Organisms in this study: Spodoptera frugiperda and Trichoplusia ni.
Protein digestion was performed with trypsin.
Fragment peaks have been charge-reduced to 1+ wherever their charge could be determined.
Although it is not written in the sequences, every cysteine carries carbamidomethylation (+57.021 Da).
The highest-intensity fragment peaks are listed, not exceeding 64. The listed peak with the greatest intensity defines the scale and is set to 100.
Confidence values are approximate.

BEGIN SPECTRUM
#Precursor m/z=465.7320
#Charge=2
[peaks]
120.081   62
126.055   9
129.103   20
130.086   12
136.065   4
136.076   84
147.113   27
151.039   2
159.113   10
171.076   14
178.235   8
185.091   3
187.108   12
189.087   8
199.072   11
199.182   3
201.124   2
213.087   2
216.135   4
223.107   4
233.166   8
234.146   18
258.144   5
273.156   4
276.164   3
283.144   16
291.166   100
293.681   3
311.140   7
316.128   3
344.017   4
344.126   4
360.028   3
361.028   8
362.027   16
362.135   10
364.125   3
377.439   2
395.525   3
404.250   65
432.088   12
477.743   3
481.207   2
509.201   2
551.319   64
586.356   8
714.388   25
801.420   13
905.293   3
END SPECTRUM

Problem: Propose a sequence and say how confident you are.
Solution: ESYFIGSK
Confidence: secure, 99%

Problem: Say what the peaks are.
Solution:
120.081,immonium F
129.103,y1-H2O
130.086,y1-NH3
136.076,immonium Y
147.113,y1
189.087,a2
199.072,b2-H2O
216.135,y2-H2O
234.146,y2
258.144,internal IGS
273.156,y3-H2O
276.164,y5 2+
283.144,internal YF-CO
291.166,y3
311.140,internal YF
362.135,b3-H2O
404.250,y4
509.201,b4-H2O
551.319,y5
714.388,y6
801.420,y7

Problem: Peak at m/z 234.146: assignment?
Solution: m/z: 234.146 | Ion: y2 | Description: the last 2 residues (SK), charge 1+

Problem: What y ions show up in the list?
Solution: y1, y2, y3, y4, y5, y6 and y7.

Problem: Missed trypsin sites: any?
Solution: Zero missed sites.